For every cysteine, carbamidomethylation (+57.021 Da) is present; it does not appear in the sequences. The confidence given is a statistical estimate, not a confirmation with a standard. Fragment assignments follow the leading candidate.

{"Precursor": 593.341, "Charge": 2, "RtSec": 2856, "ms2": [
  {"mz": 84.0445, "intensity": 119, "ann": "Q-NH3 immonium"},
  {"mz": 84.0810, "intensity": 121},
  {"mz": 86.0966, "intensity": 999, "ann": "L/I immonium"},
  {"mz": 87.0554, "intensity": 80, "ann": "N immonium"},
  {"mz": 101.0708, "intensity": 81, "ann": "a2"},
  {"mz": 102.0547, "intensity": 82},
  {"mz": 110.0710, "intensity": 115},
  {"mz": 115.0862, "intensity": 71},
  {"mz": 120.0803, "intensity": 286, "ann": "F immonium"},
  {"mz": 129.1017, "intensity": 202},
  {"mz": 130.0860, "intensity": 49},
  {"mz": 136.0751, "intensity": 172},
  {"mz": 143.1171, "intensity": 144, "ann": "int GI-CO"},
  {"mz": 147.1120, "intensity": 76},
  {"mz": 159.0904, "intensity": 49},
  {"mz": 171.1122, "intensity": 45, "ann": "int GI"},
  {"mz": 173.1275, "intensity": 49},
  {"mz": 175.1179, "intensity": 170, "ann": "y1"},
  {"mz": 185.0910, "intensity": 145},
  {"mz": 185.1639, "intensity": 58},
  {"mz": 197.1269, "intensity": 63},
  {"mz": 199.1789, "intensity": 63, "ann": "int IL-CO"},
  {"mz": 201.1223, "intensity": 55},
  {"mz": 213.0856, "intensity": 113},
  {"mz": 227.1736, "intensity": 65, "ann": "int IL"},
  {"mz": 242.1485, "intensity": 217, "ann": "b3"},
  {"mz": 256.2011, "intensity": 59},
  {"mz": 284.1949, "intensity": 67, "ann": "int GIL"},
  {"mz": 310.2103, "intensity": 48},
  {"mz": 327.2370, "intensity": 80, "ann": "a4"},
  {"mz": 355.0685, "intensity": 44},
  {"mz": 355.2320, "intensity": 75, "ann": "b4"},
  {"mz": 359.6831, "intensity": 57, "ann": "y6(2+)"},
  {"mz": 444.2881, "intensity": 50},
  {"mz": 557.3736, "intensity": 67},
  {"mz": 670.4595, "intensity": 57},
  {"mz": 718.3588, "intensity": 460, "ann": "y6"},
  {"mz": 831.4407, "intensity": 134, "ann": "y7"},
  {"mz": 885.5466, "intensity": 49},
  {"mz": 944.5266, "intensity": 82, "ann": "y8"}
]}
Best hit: AGILLPNQGFR
Assignment confidence: probable, 90%
Also possible: n/a
Formula: C54H88N16O14 | Monoisotopic mass: 1184.6666 Da | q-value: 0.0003 | From protein: Uncharacterized protein (PHATR_33571, B5Y5N4) | Location: 125-135 | Protein's organism: Phaeodactylum tricornutum | Measured neutral mass: 1184.667 Da | Residues whose order the peaks leave open: A1-I3, P6-F10

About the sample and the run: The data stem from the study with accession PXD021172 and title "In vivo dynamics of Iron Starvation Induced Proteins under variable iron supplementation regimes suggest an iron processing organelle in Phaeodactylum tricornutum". Sample: Phaeodactylum tricornutum. Cells grown in Mf medium, then 3 days iron-deficient ± 1 µM Ga(III)-DFCH; sonication with digitonin, acetone precipitation, trypsin digestion, ZipTip desalting; nanoLC C18 50 cm, 2 h gradient, Q Exactive Plus, HCD Top20 DDA. Sample conditions: material: cells. The proteins were cleaved with trypsin. Analysis was carried out on Q Exactive Plus.